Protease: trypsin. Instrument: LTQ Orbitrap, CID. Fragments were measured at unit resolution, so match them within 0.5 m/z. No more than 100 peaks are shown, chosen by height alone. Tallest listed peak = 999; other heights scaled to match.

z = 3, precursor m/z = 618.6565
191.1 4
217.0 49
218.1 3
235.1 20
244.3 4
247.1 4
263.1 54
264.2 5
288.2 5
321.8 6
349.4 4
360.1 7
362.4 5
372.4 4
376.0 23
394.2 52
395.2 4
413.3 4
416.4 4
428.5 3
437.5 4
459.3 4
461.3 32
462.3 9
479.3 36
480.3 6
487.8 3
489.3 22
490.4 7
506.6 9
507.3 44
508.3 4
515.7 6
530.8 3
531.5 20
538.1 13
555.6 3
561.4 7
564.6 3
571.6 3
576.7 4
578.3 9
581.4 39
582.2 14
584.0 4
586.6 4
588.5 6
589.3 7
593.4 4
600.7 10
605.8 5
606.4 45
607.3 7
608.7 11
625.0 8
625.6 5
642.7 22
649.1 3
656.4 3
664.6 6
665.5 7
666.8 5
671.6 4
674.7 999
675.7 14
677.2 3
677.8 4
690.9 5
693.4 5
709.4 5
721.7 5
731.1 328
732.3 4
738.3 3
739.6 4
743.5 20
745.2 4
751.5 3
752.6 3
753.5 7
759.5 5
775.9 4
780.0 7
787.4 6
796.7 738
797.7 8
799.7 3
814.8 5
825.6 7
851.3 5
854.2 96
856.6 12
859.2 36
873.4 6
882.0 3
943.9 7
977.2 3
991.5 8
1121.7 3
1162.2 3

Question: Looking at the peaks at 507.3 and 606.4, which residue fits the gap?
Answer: Measured gap 99.1 versus residue mass 99.1: a match to valine (V).

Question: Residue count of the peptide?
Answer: Residue count: 16.

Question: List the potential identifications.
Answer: FDMIVSSMSITPERLK
Reliability: near certain

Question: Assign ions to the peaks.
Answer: 674.7: y12^2 | 796.7: y14^2 | 731.1: y13^2 | 854.2: y15^2 | 263.1: b2 | 394.2: b3 | 606.4: b5 | 507.3: b4 | 581.4: y10^2 | 479.3: a4 | 489.3: b4-H2O | 531.5: y14^3 | 490.4: b4-H2O iso1 | 607.3: b5 iso1 | 508.3: b4 iso1 | 395.2: b3 iso1

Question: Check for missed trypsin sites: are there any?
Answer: Yes, 1: after R14.

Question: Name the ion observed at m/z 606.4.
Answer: The peak at m/z 606.4 is b5: the first 5 residues (FDMIV), charge 1+.

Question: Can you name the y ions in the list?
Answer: y10, y12, y13, y14 and y15.